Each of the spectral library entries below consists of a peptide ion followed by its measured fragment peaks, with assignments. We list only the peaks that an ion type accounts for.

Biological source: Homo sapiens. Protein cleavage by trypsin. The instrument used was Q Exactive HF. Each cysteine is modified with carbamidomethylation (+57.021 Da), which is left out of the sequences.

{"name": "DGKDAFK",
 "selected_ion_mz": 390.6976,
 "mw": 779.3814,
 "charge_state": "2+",
 "x": [120.081, 129.102, 130.086, 145.061, 147.113, 283.139, 294.181, 296.160, 333.183, 365.218, 382.184, 398.170, 416.175, 480.244, 487.215, 665.362],
 "intensity": [28, 100, 41, 4, 44, 5, 7, 4, 19, 3, 5, 4, 4, 23, 5, 3],
 "ion": ["Imm-F", "y1-18", "y1-17", "a2", "y1", "b3-18", "y2", "y5-17^2", "y6^2", "y3", "precursor-17^2", "b4-18", "b4", "y4", "b5", "y6"]}
Confidence: high

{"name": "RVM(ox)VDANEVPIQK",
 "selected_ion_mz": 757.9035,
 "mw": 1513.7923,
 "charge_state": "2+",
 "x": [101.071, 129.102, 130.086, 147.113, 257.161, 258.145, 275.170, 326.174, 339.203, 466.219, 485.310, 553.310, 584.378, 617.315, 725.903, 802.387, 931.437, 966.504, 1030.504],
 "intensity": [17, 54, 12, 43, 42, 43, 33, 12, 38, 11, 100, 9, 10, 9, 53, 13, 78, 61, 80],
 "ion": ["Imm-Q", "y1-18", "y1-17", "y1", "y2-18", "y2-17", "y2", "EVP internal", "PIQ internal", "b8^2", "y4", "b5-64", "y5", "b5", "precursor-64^2", "b7", "b8", "b9-64", "b9"]}
Confidence: high

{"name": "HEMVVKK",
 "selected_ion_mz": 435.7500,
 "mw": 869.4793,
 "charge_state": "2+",
 "x": [110.072, 129.103, 130.087, 147.113, 239.113, 249.097, 257.196, 267.109, 275.208, 360.158, 374.277, 380.141, 398.148, 469.222, 497.216, 568.288, 596.286, 604.384, 733.418],
 "intensity": [74, 100, 35, 41, 8, 8, 7, 30, 10, 7, 3, 13, 16, 8, 26, 6, 15, 6, 4],
 "ion": ["Imm-H", "y1-18", "y1-17", "y1", "a2", "b2-18", "y2-18", "b2", "y2", "EMV internal", "y3", "b3-18", "b3", "a4", "b4", "a5", "b5", "y5", "y6"]}
Confidence: fairly high

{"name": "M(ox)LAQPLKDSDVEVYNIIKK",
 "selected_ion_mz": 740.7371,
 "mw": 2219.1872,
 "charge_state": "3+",
 "x": [102.056, 129.103, 130.086, 136.076, 147.113, 197.128, 199.180, 200.103, 227.177, 228.134, 233.132, 242.186, 261.127, 268.165, 275.208, 278.113, 332.163, 339.238, 388.291, 391.197, 396.221, 460.222, 615.419, 656.327, 778.483, 871.990, 877.551, 880.998, 936.518, 1006.592, 1422.743],
 "intensity": [5, 92, 9, 20, 39, 9, 8, 6, 7, 9, 100, 11, 79, 9, 36, 12, 49, 7, 10, 9, 6, 11, 8, 22, 43, 7, 25, 48, 7, 29, 9],
 "ion": ["Imm-E", "y1-18", "y1-17", "Imm-Y", "y1", "b2-64", "II-28 internal", "AQ internal", "II internal", "NI internal", "a2", "LK internal", "b2", "b3-64", "y2", "YN internal", "b3", "PLK internal", "y3", "YNI internal", "b4-64", "b4", "y5", "PLKDSD internal", "y6", "y15-18^2", "y7", "y15^2", "y16-17^2", "y8", "y12"]}
Confidence: high

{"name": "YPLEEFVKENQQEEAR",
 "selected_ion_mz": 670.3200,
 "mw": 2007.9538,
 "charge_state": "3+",
 "x": [101.108, 120.081, 136.076, 175.119, 233.128, 246.156, 261.122, 406.159, 566.271, 615.804, 615.969, 616.298, 689.334, 753.850, 809.376, 809.866, 818.381, 874.401, 874.921, 882.408, 1003.436, 1131.531],
 "intensity": [10, 12, 79, 100, 29, 25, 9, 10, 12, 15, 10, 14, 26, 13, 10, 7, 42, 15, 15, 9, 37, 28],
 "ion": ["Imm-K", "Imm-F", "Imm-Y", "y1", "a2", "y2", "b2", "EEF internal", "y9^2", "y10^2", "y15^3", "b10-18^2", "b11^2", "y12^2", "b13-17^2", "y13-17^2", "y13^2", "y7", "y14^2", "b14^2", "y8", "y9"]}
Confidence: fairly high

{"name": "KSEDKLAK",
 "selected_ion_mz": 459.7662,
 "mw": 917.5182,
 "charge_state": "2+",
 "x": [101.108, 129.103, 130.087, 147.113, 198.124, 199.108, 200.140, 201.123, 216.134, 218.150, 244.130, 328.151, 331.232, 357.212, 386.712, 395.719, 442.191, 443.178, 450.762, 451.256, 486.255, 574.358, 588.297, 673.387, 683.369, 685.382, 701.384, 703.401, 772.419, 790.431],
 "intensity": [5, 100, 17, 27, 2, 2, 5, 1, 2, 17, 9, 2, 9, 2, 1, 2, 2, 4, 9, 19, 2, 6, 5, 1, 6, 2, 2, 11, 9, 51],
 "ion": ["a1", "y1-18", "y1-17", "y1", "b2-18", "b2-17", "y2-18", "y2-17", "b2", "y2", "DK internal", "b3-17", "y3", "DKL internal", "b7^2", "y7^2", "b4-18", "b4-17", "precursor-18^2", "precursor-17^2", "EDKL internal", "y5", "b5", "a6", "b6-18", "y6-18", "b6", "y6", "b7", "y7"]}
Confidence: high